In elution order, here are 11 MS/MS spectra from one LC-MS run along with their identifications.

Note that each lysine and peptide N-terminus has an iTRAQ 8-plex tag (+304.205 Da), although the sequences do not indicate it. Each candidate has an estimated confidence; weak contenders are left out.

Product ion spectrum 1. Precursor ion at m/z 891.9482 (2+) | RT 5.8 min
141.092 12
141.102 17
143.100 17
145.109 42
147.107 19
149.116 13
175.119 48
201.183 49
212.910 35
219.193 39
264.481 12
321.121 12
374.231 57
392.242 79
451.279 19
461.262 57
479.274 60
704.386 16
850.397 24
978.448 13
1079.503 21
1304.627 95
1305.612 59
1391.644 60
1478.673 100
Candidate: SSPQTQTSSQSANR, 90%
Formula: C63[13C]7H119N24[15N]O29 | Source protein: G-rich RNA sequence binding factor 1 (A0A3Q1GEI9) | Residues the ladder does not order: P3-Q4, T7-N13
Ion assignments: y1 175.119; b1 392.242; a2 451.279; b2-H2O 461.262; b2 479.274; b4 704.386; y8 850.397; y9 978.448; y10 1079.503; y12 1304.627; y13 1391.644

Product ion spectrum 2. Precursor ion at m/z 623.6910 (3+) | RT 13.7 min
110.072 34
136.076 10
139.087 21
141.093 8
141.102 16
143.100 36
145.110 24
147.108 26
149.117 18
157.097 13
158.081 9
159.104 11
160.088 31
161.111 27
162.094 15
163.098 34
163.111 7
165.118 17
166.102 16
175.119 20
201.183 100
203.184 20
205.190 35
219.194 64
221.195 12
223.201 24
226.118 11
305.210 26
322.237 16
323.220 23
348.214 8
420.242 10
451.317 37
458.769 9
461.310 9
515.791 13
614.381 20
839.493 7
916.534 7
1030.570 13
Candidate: RPMINNPQYK, 99%
Formula: C69[13C]14H137N23[15N]2O21S | Source protein: Calmegin (A0A3Q1FZ84) | Residues the ladder does not order: P2-N5, P7-Q8
Ion assignments: Imm-Y 136.076; whole tag 305.210; y4^2+ 420.242; y1 451.317; b5^2+ 458.769; b1 461.310; b6^2+ 515.791; y2 614.381; y4 839.493; b5 916.534; b6 1030.570

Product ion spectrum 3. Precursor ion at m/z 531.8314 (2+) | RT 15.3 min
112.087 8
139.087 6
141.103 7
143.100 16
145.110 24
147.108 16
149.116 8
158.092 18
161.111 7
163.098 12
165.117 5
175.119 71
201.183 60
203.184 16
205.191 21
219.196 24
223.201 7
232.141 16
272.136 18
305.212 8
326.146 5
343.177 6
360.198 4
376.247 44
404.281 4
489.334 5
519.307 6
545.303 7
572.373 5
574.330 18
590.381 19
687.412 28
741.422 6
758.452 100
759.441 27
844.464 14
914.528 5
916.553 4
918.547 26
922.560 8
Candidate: AITIANR, 95%
Formula: C39[13C]7H83N14[15N]O13 | Residues the ladder does not order: A5-N6
Ion assignments: Imm-R-NH3 112.087; y1-NH3 158.092; y1 175.119; y2-NH3 272.136; whole tag 305.212; y3 360.198; b1 376.247; b2 489.334; b3-H2O 572.373; y5 574.330; b3 590.381; y6 687.412

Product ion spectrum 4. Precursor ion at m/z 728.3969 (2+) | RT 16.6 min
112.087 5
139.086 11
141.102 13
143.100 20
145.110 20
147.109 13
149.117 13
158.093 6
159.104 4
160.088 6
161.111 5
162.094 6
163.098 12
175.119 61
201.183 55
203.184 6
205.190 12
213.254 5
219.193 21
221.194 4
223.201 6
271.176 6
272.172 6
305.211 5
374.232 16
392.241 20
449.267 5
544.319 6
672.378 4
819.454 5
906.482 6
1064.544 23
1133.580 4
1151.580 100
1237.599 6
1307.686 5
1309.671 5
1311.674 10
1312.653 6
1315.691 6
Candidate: SGTSFQGAGALR, 99%
Formula: C55[13C]7H102N19[15N]O20 | Residues the ladder does not order: G7-L11
Ion assignments: Imm-R-NH3 112.087; y1-NH3 158.093; y1 175.119; y2-NH3 271.176; whole tag 305.211; b1 392.241; b2 449.267; y6 544.319; y7 672.378; y8 819.454; y9 906.482; y11 1064.544; b10-NH3 1151.580

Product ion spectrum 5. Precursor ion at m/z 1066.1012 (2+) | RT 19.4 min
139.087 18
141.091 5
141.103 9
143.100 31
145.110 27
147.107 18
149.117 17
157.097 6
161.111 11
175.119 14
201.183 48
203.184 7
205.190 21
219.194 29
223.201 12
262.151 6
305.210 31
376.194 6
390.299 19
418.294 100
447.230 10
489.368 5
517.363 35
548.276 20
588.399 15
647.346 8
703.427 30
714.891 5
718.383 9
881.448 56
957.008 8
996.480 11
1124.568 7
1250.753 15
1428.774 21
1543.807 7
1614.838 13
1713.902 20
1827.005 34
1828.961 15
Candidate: IVADKDYAVTANSR, 99%
Formula: C79[13C]14H155N25[15N]2O29 | Residues the ladder does not order: none
Ion assignments: y1 175.119; y2 262.151; whole tag 305.210; y3 376.194; a1 390.299; b1 418.294; y4 447.230; a2 489.368; b2 517.363; y5 548.276; b3 588.399; y6 647.346; b4 703.427; y10^2+ 714.891; y7 718.383; y8 881.448; y9 996.480; b6 1250.753; y10 1428.774; y11 1543.807; y12 1614.838; y13 1713.902

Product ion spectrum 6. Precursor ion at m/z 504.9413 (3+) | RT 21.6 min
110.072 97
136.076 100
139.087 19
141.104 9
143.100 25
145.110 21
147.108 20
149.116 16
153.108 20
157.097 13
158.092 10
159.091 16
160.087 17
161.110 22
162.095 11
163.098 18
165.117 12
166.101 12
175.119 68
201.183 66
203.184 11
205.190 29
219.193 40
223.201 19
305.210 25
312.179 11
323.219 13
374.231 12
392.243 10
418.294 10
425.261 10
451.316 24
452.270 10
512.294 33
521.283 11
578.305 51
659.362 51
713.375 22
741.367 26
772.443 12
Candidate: SEGYIFSLHR, 99%
Formula: C62[13C]7H105N18[15N]O19 | Source protein: Fetuin B (A0A3Q1EAE6) | Residues the ladder does not order: none
Ion assignments: Imm-H 110.072; Imm-Y 136.076; y1-NH3 158.092; y1 175.119; whole tag 305.210; y2 312.179; b1 392.243; y3 425.261; y4 512.294; b2 521.283; b3 578.305; y5 659.362; a4 713.375; b4 741.367; y6 772.443

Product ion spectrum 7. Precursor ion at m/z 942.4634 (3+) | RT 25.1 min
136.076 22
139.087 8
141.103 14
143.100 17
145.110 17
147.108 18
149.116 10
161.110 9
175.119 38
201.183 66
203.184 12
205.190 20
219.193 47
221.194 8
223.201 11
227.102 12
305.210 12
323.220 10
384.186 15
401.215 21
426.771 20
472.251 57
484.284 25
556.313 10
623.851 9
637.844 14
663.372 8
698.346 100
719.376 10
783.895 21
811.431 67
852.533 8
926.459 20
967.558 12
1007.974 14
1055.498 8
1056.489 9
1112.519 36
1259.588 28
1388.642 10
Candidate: KDDGSYYEFGEDIPEAPER, 99%
Formula: C111[13C]14H185N29[15N]2O43 | Source protein: Asparagine--tRNA ligase, cytoplasmic (A0A3Q1FFD3) | Residues the ladder does not order: K1-D2, G4-S5, P14-E15, P17-E18
Ion assignments: Imm-Y 136.076; y1 175.119; internal PE 227.102; whole tag 305.210; y3-NH3 384.186; y3 401.215; b2^2+ 426.771; y4 472.251; b3^2+ 484.284; b5^2+ 556.313; b6^2+ 637.844; y6 698.346; b7^2+ 719.376; b8^2+ 783.895; y7 811.431; b2 852.533; y8 926.459; b3 967.558; b12^2+ 1007.974; y9 1055.498; y10 1112.519; y11 1259.588; y12 1388.642

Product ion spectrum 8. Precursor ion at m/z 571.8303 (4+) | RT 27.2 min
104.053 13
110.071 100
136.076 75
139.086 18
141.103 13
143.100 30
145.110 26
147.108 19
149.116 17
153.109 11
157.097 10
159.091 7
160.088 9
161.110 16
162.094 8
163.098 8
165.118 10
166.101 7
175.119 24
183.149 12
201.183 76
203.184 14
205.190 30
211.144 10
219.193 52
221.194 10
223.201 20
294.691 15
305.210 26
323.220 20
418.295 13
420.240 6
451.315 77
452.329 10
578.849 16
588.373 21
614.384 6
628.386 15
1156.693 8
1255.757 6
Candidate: LRPLVTDGVYFMHK, 90%
Formula: C92[13C]14H170N26[15N]2O25S | Source protein: Adenylosuccinate synthetase (A0A3Q1G2L4) | Residues the ladder does not order: R2-G8, Y10-M12
Ion assignments: Imm-M 104.053; Imm-H 110.071; Imm-Y 136.076; internal GV 157.097; internal PL-CO 183.149; internal PL 211.144; y2^2+ 294.691; whole tag 305.210; b1 418.295; y1 451.315; b8^2+ 578.849; y2 588.373; b9^2+ 628.386; b8 1156.693; b9 1255.757

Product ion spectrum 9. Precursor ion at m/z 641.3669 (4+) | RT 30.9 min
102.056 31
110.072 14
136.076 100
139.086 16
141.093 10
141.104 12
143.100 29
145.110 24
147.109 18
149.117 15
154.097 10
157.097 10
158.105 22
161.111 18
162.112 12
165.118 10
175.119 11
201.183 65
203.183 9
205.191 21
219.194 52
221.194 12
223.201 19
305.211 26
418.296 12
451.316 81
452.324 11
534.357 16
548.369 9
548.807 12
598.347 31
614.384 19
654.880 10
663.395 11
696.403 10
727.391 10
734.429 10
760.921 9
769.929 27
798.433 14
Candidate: KEDDVLTELLAEM[+15.9949]K, 99%
Formula: C91[13C]21H192N25[15N]3O36S | Source protein: Coronin (A0A3Q1ESE5) | Residues the ladder does not order: K1-D4, V5-L6, T7-E8
Ion assignments: Imm-E 102.056; whole tag 305.211; y1 451.316; b4^2+ 548.807; y2 598.347; b6^2+ 654.880; y3-CH4SO 663.395; b7-H2O^2+ 696.403; y3 727.391; y4-CH4SO 734.429; b8-H2O^2+ 760.921; b8^2+ 769.929; y4 798.433

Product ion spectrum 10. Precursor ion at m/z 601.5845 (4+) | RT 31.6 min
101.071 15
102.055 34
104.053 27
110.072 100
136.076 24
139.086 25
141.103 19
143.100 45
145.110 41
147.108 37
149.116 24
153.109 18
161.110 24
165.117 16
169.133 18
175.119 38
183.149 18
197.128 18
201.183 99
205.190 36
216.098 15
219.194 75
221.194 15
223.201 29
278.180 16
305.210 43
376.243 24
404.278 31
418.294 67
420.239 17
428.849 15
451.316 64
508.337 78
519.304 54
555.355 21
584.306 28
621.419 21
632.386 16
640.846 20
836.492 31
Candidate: GDAAHSGPVALMELELGK, 90%
Formula: C91[13C]14H175N27[15N]2O32S | Source protein: COMM domain-containing protein 1 (A0A3Q1GP83) | Residues the ladder does not order: G1-A10, M12-E15
Ion assignments: Imm-E 102.055; Imm-M 104.053; Imm-H 110.072; whole tag 305.210; y1 451.316; y2 508.337; b10^2+ 584.306; y3 621.419; b11^2+ 640.846

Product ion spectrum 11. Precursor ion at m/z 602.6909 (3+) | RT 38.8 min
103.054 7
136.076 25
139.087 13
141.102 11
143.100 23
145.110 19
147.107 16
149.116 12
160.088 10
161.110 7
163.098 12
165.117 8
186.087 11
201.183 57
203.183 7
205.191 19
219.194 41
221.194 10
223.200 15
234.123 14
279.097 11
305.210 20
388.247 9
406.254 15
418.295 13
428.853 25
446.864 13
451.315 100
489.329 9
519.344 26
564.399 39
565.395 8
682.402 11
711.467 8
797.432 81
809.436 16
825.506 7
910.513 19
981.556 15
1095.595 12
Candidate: TLYDLANFLK, 99%
Formula: C71[13C]14H136N18[15N]2O22 | Source protein: Mitochondrial import inner membrane translocase subunit TIM50 (A0A3Q1GIZ5) | Residues the ladder does not order: none
Ion assignments: Imm-Y 136.076; internal AN 186.087; internal YD 279.097; whole tag 305.210; b1 406.254; y1 451.315; b2 519.344; y2 564.399; b3 682.402; y3 711.467; b4 797.432; y4 825.506; b5 910.513; b6 981.556; b7 1095.595

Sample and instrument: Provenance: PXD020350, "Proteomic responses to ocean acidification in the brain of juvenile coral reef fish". Organism: Acanthochromis polyacanthus. Sample details: material: whole brain; time: juvenile, 5 weeks old; extract: protein, tryptic peptides, SCX fractionated; mixed channels: control and elevated CO2 (short-term, long-term, inter-generational) for sensitive and tolerant parental phenotypes. Digestion of the proteins employed trypsin. Instrument for these spectra: Q Exactive HF.